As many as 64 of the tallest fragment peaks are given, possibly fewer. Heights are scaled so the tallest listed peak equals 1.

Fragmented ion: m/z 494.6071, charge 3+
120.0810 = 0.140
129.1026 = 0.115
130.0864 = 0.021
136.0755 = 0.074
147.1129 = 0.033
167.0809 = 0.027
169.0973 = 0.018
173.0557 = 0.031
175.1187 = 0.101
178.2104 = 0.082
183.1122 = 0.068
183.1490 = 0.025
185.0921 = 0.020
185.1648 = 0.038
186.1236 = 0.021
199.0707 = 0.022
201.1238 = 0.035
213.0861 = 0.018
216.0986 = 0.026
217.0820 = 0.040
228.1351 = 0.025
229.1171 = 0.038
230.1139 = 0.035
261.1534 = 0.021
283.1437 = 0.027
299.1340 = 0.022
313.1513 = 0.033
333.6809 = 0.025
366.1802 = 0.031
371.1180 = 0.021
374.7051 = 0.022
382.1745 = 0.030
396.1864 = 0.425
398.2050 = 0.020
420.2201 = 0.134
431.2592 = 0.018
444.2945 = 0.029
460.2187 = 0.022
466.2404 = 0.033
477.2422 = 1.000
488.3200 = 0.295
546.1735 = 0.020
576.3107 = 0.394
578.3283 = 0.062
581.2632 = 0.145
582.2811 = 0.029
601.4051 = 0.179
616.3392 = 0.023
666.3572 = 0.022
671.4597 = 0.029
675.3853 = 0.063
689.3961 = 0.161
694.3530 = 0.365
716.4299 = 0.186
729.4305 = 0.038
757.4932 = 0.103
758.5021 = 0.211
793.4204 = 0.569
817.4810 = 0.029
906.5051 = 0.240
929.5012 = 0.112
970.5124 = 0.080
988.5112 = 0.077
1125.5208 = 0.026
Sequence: SQIHDIVLVGGSTR
Certainty: 0.99
Formula: C63H108N20O21
Precursor error: -0.2 ppm
Matched intensity: 52%
Cleavages seen: 9 of 13
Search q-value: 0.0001
Measured neutral mass: 1480.799 Da
Residues whose order the peaks leave open: S1-Q2, I3-H4, G11-T13
Fragment assignments: 175.1187 [y1], 199.0707 [b2-NH3], 201.1238 [internal-DI-CO], 216.0986 [b2], 229.1171 [internal-DI], 366.1802 [internal-IHD], 420.2201 [y4], 460.2187 [y5-NH3], 466.2404 [b4], 477.2422 [y5], 576.3107 [y6], 581.2632 [b5], 666.3572 [a6], 689.3961 [y7], 694.3530 [b6], 793.4204 [b7], 906.5051 [b8]

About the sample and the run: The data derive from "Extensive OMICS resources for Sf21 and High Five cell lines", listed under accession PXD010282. Species in the dataset: Spodoptera frugiperda and Trichoplusia ni. Digestion was done with trypsin. Fragment peaks have been charge-reduced to 1+ wherever their charge could be determined.